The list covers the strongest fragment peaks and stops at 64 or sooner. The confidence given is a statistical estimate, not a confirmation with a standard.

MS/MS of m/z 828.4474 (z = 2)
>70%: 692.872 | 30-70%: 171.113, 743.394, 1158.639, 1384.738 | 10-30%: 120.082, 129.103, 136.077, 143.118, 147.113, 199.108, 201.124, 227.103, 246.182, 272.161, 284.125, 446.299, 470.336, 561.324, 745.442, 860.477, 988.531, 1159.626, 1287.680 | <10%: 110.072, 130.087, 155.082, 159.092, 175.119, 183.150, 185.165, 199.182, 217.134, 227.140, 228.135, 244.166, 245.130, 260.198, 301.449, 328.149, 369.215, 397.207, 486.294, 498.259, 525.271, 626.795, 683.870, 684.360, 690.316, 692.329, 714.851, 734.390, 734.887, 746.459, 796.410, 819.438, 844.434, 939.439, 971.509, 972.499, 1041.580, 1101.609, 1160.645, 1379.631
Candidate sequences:
- AVTPEGLQDAIDSLVK | near certain
Modified residues: none
Molecular formula: C72H122N18O26
Calculated mass: 1654.8778 Da
Precursor mass error: +1.5 ppm
Cleavages seen: 12 of 15
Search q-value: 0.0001
Source protein: Phosphoacetylglucosamine mutase (pgm3, Q5XFY0)
Position in protein: 474-489
Precursor neutral mass: 1654.880 Da
Fragment assignments: y1-H2O 129.10 | y1-NH3 130.09 | a2 143.12 | y1 147.11 | b2 171.11 | internal TP 199.11 | internal VT 201.12 | internal PE 227.10 | a3 244.17 | y2 246.18 | b3 272.16 | internal PEG 284.13 | internal TPE 328.15 | b4 369.22 | internal PEGL 397.21 | y4 446.30 | b5 498.26 | internal PEGLQ 525.27 | y5 561.32 | y13-H2O++ 683.87 | y13-NH3++ 684.36 | y13++ 692.87 | y14-H2O++ 734.39 | y14-NH3++ 734.89 | y14++ 743.39 | y7 745.44 | prec-H2O++ 819.44 | y8 860.48 | y9-NH3 971.51 | y9 988.53 | y10 1101.61 | y11 1158.64 | y12 1287.68 | y13 1384.74

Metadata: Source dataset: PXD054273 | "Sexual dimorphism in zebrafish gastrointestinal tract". The sample comes from Danio rerio. Conditions of this sample: material: gastrointestinal tract. Proteolysis was carried out with trypsin. For these measurements the instrument was Q Exactive HF and fragmentation was done by HCD.